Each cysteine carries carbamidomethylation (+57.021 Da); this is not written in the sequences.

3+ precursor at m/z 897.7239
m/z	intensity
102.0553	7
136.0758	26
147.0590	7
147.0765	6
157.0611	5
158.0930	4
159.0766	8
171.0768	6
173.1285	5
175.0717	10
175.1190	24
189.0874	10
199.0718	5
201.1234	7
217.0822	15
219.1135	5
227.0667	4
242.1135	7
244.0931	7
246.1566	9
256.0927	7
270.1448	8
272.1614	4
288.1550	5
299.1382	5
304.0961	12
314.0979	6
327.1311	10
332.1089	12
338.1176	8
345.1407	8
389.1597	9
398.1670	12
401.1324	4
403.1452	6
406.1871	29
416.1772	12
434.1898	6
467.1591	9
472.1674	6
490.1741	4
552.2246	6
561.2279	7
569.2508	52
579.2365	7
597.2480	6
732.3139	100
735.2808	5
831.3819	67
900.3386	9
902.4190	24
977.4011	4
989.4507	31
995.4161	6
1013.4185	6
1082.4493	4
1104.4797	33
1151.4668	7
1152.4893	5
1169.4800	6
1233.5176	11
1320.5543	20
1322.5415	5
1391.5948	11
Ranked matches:
  SSSTAYM(+15.99)QLNSLASEDSAVYYCAR via the M+1 peak, possible
  SSSATYM(+15.99)QLSTPTSEDSAVYYCAR, unlikely
Measured neutral mass: 2690.150 Da (M+1 peak)
Peak labels (best match): 732.3139: y5, 831.3819: y6, 569.2508: y4, 1104.4797: y9, 989.4507: y8, 406.1871: y3, 136.0758: Imm-Y, 902.4190: y7, 175.1190: y1, 1320.5543: y11, 217.0822: internal SE, 416.1772: b5-H2O, 332.1089: internal SED, 1233.5176: y10, 1391.5948: y12, 175.0717: b2, 189.0874: internal ST, 389.1597: y3-NH3, 246.1566: y2, 159.0766: internal AS, 345.1407: b4-H2O, 102.0553: Imm-E, 201.1234: internal SL, 244.0931: b3-H2O, 579.2365: b6-H2O, 403.1452: internal ASED, 171.0768: internal ST-H2O, 314.0979: internal SED-H2O, 552.2246: y4-NH3, 434.1898: b5, 1169.4800: b11-NH3, 147.0765: a2, 597.2480: b6, 173.1285: internal SL-CO, 199.0718: internal SE-H2O, 157.0611: b2-H2O, 1082.4493: b10-NH3, 272.1614: internal SLA, 158.0930: y1-NH3

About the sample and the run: The sample was digested using trypsin. Spectra were recorded on Q Exactive HF using HCD fragmentation.